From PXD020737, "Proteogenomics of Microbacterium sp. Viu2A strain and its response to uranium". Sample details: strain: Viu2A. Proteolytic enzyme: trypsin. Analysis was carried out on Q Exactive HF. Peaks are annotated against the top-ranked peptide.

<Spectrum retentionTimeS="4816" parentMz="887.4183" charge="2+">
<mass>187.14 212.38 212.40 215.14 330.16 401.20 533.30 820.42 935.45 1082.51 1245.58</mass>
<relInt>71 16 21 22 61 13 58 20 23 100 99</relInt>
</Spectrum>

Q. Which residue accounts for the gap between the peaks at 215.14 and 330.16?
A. The gap amounts to 115.02; the matching residue is aspartate (D) at residue mass 115.03.

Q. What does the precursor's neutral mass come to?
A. (m/z − 1.00728) × 2 = 1772.822 Da.

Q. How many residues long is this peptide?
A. Number of residues: 16.

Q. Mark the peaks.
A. y5+ 533.30, y8+ 820.42, y9+ 935.45, y10+ 1082.51, y11+ 1245.58, b2+ 215.14, b3+ 330.16, b4+ 401.20, a2+ 187.14

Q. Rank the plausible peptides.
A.
1. TLDAQYFDTADGTLSR (99%)

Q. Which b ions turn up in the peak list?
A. b2, b3 and b4.

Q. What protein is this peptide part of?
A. CYTH domain-containing protein (NMQ05_07030, A0ACD4BA44, Microbacterium maritypicum), residues 41 to 56; the same sequence is also encoded elsewhere (other genes: 2).

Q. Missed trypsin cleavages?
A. None.

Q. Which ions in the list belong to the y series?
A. y5, y8, y9, y10 and y11.